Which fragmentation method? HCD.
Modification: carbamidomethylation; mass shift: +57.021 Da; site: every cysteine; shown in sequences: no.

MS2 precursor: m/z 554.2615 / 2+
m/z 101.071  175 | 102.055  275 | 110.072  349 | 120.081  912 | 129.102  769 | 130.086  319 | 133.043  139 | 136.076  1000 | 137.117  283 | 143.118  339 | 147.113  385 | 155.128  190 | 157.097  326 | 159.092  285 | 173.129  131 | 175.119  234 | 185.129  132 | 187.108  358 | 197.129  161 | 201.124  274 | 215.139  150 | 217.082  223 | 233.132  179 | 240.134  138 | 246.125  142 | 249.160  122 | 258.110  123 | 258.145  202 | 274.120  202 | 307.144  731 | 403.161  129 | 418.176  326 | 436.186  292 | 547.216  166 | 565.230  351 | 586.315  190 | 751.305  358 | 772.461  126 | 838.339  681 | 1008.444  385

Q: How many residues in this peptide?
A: Residues: 9.

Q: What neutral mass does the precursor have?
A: The value is 1106.508 Da, the product of (m/z − 1.00728) and 2.

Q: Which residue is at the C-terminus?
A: Lysine, i.e. K.

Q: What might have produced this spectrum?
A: VGLSWEECK
Estimated confidence: 99%

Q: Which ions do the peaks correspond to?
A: 129.102 is a2, 307.144 is y2, 838.339 is y6, 147.113 is y1, 1008.444 is y8, 751.305 is y5, 565.230 is y4, 418.176 is y3-18, 157.097 is b2, 130.086 is y1-17, 436.186 is y3, 159.092 is immonium W, 102.055 is immonium E, 201.124 is internal-LS, 274.120 is internal-SW, 258.145 is internal-GLS, 547.216 is y4-18, 246.125 is internal-SW-28, 133.043 is immonium C(cam), 240.134 is internal-GLS-18, 173.129 is internal-LS-28, 403.161 is internal-SWE